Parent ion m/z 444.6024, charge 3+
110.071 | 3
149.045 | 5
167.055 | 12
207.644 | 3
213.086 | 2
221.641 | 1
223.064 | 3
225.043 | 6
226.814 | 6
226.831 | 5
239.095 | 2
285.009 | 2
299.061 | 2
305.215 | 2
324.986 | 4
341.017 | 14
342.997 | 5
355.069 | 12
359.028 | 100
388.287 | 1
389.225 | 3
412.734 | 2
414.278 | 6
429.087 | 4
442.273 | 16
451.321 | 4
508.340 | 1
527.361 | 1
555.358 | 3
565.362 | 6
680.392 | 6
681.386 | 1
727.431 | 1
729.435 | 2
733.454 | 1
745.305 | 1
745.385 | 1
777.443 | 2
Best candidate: (tmtpro)-HLPDGGK(tmtpro), near certain
Mods: a TMTpro tag on the N-terminus and a TMTpro tag on K7 | Elemental formula: C47[13C]14H100N12[15N]4O16 | Matched intensity: 22% | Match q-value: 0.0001 | Order not shown by the fragments: none
Assignments:
ion	m/z
immonium H	110.071
b1 2+	221.641
cleaved tag	305.215
y5 2+	389.225
b5 2+	412.734
a1	414.278
b1	442.273
y1	451.321
y2	508.340
a2	527.361
b2	555.358
y3	565.362
y4	680.392
y5	777.443

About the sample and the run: Protein cleavage by trypsin. The mass spectrometer was Orbitrap Fusion Lumos.